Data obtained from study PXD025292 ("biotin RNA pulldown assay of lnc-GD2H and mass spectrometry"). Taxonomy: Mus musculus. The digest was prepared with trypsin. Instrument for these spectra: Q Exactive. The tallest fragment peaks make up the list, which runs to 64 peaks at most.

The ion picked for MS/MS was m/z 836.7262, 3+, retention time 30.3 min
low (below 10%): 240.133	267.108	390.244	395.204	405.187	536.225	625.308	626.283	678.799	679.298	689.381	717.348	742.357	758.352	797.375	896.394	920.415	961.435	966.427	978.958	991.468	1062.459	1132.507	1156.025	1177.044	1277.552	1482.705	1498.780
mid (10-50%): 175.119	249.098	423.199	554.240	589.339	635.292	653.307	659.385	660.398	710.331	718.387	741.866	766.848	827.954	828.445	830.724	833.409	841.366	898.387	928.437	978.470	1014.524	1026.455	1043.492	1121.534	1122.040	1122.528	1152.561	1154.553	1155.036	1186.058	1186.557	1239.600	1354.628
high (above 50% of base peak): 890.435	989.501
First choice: HQ(deam)GVMVGMGQKDSYVGDEAQSKR
Estimated confidence: 0.99
PTMs: deamidation on Q2 | Calculated mass: 2507.1533 Da | Precursor error: +1.4 ppm | Share of listed intensity explained: 72% | Backbone bonds with an ion: 19 of 22 | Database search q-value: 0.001 | Measured neutral mass: 2507.157 Da | Residues the ladder does not order: G3-V4, A19-Q20, S21-K22
Identified fragments: 175.119 is y1, 390.244 is y3, 589.339 is y5, 718.387 is y6, 833.409 is y7, 890.435 is y8, 989.501 is y9, 1152.561 is y10, 1239.600 is y11, 1354.628 is y12, 1482.705 is y13, 741.866 is y13++, 928.437 is y17++, 1043.492 is y19++, 1121.534 is y21++, 1186.058 is y22++, 267.108 is b2, 423.199 is b4, 554.240 is b5, 653.307 is b6, 710.331 is b7, 841.366 is b8, 898.387 is b9, 1026.455 is b10, 1154.553 is b11, 635.292 is b12++, 678.799 is b13++, 797.375 is y14-NH3++, 1177.044 is y22-H2O++, 249.098 is b2-H2O, 405.187 is b4-H2O, 536.225 is b5-H2O, 626.283 is b12-H2O++, 395.204 is a4, 830.724 is precursor-H2O+++, 679.298 is b13++ isotope, 1122.040 is y21++ isotope, 1186.557 is y22++ isotope